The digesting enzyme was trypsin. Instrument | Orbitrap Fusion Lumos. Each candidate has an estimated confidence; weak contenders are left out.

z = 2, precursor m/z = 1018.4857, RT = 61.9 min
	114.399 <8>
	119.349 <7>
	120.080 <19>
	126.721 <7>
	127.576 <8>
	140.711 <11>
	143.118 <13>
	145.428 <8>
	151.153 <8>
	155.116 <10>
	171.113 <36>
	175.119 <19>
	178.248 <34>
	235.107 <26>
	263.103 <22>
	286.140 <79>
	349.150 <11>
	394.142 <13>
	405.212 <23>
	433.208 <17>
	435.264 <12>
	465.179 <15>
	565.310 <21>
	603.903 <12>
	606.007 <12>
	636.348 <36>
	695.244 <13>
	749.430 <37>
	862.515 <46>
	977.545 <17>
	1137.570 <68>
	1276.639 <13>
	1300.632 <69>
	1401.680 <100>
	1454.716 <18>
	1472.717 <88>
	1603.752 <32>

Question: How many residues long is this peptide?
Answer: 17 residues in total.

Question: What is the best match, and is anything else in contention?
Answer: AVDFMATYC[Carbamidomethyl]DILANYIR
Match confidence: 0.99

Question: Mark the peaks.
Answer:
| m/z | ion |
|---|---|
| 1401.680 | y11 |
| 1472.717 | y12 |
| 286.140 | b3 |
| 1300.632 | y10 |
| 1137.570 | y9 |
| 862.515 | y7 |
| 749.430 | y6 |
| 171.113 | b2 |
| 636.348 | y5 |
| 1603.752 | y13 |
| 235.107 | DF-CO internal |
| 405.212 | a4 |
| 263.103 | DF internal |
| 565.310 | y4 |
| 175.119 | y1 |
| 120.080 | imm. F |
| 1454.716 | y12-H2O |
| 977.545 | y8 |
| 433.208 | b4 |
| 465.179 | DFMA internal |
| 394.142 | DFM internal |
| 143.118 | a2 |
| 349.150 | ANY internal |

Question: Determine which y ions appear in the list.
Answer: y1, y4, y5, y6, y7, y8, y9, y10, y11, y12 and y13.